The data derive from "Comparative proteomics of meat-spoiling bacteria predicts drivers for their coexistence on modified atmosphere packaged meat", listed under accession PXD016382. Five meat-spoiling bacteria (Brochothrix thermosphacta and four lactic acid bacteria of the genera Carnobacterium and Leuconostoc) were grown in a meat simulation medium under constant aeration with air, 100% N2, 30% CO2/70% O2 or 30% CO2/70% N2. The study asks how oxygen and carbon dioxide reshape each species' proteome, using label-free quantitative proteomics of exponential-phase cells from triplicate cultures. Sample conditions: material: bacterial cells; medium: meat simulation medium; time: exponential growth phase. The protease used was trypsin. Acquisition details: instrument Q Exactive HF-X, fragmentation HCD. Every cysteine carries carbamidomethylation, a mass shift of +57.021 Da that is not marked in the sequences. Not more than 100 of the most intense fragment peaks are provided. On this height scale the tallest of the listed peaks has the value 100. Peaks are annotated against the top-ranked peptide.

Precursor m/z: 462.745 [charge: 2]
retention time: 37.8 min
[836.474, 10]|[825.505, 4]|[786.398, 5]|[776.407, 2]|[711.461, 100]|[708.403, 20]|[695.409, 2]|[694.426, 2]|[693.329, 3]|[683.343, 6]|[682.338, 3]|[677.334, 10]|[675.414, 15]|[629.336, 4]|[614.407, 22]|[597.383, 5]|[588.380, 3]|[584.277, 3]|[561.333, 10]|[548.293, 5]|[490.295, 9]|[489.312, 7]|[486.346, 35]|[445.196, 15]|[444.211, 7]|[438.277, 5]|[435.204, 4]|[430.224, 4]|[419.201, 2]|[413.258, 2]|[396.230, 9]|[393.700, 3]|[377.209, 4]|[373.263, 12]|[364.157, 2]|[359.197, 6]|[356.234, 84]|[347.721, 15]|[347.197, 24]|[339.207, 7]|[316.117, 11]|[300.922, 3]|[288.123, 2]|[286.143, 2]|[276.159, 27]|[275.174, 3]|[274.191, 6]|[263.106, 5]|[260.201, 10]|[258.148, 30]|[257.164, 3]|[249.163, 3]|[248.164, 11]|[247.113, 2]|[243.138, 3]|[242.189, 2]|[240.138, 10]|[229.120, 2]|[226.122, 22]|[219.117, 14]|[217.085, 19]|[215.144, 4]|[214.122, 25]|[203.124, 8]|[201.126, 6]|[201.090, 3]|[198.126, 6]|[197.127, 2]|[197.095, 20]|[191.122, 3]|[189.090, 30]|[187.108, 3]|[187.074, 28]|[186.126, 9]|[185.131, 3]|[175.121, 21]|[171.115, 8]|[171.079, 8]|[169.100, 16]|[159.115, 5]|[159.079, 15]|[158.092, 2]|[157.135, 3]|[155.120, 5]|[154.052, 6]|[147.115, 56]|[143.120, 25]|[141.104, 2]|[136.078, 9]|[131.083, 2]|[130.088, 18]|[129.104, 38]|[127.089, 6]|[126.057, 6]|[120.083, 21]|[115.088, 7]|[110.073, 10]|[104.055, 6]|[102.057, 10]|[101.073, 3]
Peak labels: y1 (147.115) | y2 (248.164) | y3 (377.209) | y4 (490.295) | y5 (561.333) | y6 (708.403) | b2 (217.085) | b3 (364.157) | y1-H2O (129.104) | y1-NH3 (130.088) | y3-H2O (359.197) | a2 (189.090) | Imm-E (102.057) | Imm-F (120.083)
Sequence: SEFAIETK
Assignment confidence: 0.99
Modified residues: none; Calculated mass: 923.4600 Da; Matched intensity: 22%; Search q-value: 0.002; Source protein: Phosphate ABC transporter (ATP-binding protein) (pstB, A0A1D2KWM7); Protein's organism: Brochothrix thermosphacta; Precursor neutral mass: 923.475 Da